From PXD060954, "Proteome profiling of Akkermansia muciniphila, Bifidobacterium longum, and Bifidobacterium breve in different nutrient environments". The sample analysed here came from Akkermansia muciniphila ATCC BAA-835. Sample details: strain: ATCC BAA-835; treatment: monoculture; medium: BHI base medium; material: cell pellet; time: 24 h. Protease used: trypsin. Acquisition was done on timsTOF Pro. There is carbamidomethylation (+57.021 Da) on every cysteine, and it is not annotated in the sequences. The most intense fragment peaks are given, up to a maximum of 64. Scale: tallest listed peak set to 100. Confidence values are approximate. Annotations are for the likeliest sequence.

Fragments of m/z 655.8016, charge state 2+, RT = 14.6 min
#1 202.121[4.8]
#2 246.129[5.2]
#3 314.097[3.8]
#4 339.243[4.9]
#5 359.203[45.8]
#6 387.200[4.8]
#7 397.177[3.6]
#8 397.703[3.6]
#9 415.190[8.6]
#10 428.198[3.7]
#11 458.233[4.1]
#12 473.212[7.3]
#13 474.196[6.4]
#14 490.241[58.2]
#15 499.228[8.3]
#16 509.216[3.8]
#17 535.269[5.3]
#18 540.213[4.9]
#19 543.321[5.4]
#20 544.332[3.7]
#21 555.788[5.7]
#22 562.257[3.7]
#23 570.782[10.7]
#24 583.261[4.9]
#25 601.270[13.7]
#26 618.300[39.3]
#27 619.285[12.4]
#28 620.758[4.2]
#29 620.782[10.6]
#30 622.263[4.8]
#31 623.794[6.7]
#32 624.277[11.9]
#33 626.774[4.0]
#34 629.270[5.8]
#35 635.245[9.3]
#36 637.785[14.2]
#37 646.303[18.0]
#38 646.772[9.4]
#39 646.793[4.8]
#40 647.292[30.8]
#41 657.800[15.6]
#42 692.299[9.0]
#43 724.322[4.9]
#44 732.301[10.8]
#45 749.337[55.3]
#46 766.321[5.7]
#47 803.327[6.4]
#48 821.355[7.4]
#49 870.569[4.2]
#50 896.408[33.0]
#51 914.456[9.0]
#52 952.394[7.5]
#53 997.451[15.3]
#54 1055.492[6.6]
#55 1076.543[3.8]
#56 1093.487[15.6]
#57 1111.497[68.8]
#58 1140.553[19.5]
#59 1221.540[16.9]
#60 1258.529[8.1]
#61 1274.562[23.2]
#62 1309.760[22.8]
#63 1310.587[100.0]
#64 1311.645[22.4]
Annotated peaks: 359.203 -> y3; 490.241 -> y4; 618.300 -> y5; 749.337 -> y6; 896.408 -> y7; 997.451 -> y8; 499.228 -> y8^2; 1111.497 -> y10; 415.190 -> b5; 562.257 -> b6; 821.355 -> b8; 952.394 -> b9; 473.212 -> y4-NH3; 601.270 -> y5-NH3; 1093.487 -> y10-H2O; 1221.540 -> y11-H2O; 397.177 -> b5-H2O; 646.793 -> precursor-H2O^2; 1310.587 -> precursor
Candidate peptides: {"AQGGTFMQMPSR": "near certain"}
Mods: none
Calculated mass: 1309.5907 Da
Explained intensity: 56%
Species: Akkermansia muciniphila
Measured neutral mass: 1309.589 Da
Order not shown by the fragments: A1-Q2, P10-R12